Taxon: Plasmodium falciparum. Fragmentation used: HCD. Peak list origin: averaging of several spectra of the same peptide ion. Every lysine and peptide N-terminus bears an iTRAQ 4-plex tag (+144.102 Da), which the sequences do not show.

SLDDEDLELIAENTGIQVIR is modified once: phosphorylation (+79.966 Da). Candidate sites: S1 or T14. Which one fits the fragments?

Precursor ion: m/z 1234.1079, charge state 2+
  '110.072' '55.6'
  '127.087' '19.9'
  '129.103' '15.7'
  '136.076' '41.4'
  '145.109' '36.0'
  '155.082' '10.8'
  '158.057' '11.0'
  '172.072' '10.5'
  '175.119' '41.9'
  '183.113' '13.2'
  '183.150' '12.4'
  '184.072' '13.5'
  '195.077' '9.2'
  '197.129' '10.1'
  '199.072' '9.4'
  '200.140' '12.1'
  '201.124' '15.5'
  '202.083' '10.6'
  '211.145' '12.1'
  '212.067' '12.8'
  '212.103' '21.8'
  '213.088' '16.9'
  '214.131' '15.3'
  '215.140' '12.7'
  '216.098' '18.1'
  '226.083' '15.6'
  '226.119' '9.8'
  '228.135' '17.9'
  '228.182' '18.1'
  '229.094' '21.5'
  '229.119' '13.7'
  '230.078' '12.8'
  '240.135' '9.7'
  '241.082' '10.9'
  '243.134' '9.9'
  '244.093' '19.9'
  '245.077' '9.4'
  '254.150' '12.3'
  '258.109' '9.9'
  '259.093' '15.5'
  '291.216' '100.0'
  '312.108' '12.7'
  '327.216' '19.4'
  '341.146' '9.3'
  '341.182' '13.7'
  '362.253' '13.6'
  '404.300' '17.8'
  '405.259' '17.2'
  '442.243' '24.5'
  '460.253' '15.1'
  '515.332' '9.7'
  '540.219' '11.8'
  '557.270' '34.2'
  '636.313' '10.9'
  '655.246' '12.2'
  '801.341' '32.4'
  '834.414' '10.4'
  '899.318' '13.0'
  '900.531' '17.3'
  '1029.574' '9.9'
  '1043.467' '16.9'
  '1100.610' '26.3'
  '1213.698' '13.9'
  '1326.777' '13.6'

Position of the modification: S1. Written out: S(ph)LDDEDLELIAENTGIQVIR. It is S1, and not T14, that fits y8 at 900.531, y10 at 1100.610 and y11 at 1213.698.

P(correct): 99%
Ion assignments:
m/z 175.12: y1
m/z 515.33: y4
m/z 900.53: y8
m/z 1029.57: y9
m/z 1100.61: y10
m/z 1213.70: y11
m/z 1326.78: y12
m/z 312.11: b1
m/z 540.22: b3
m/z 655.25: b4
m/z 899.32: b6
m/z 327.22: b2-H3PO4
m/z 442.24: b3-H3PO4
m/z 557.27: b4-H3PO4
m/z 801.34: b6-H3PO4
m/z 1043.47: b8-H3PO4
m/z 145.11: whole tag